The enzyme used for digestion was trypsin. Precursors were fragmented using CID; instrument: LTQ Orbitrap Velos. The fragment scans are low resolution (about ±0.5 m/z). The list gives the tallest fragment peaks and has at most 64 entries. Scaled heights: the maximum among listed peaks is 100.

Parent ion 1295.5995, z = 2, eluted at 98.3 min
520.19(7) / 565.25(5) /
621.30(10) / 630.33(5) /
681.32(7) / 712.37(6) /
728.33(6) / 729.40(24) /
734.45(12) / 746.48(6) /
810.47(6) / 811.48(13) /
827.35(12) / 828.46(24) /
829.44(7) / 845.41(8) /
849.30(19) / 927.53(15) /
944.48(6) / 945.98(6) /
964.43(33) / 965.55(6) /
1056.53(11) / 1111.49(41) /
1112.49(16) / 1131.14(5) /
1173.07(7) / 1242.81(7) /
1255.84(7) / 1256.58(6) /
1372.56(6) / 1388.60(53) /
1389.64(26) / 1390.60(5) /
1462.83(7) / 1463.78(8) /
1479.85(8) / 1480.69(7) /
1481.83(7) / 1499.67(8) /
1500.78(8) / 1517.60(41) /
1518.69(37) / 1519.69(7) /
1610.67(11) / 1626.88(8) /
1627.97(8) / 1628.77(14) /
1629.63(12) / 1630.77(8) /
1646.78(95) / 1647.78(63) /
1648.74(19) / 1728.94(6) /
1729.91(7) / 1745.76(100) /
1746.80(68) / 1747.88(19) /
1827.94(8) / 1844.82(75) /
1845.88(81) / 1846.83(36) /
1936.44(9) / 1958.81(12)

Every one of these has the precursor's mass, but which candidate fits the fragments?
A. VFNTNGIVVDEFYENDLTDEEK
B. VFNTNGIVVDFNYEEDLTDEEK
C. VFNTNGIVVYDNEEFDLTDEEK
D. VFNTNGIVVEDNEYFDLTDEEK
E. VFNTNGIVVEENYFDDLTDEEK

Result: E, VFNTNGIVVEENYFDDLTDEEK.

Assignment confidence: 99%
What each peak is: 520.19 (y4); 621.30 (y5); 728.33 (b7-H2O); 729.40 (b7-NH3); 734.45 (y6); 746.48 (b7); 827.35 (b8-H2O); 828.46 (b8-NH3); 829.44 (b8-NH3 isotope); 845.41 (b8); 849.30 (y7); 927.53 (b9-NH3); 944.48 (b9); 964.43 (y8); 965.55 (y8 isotope); 1056.53 (b10-NH3); 1111.49 (y9); 1112.49 (y9 isotope); 1256.58 (y10-H2O); 1388.60 (y11); 1389.64 (y11 isotope); 1462.83 (b13-NH3); 1479.85 (b13); 1480.69 (b13 isotope); 1499.67 (y12-H2O); 1517.60 (y12); 1518.69 (y12 isotope); 1626.88 (b14); 1627.97 (b14 isotope); 1628.77 (y13-H2O); 1646.78 (y13); 1647.78 (y13 isotope); 1745.76 (y14); 1746.80 (y14 isotope); 1844.82 (y15); 1845.88 (y15 isotope)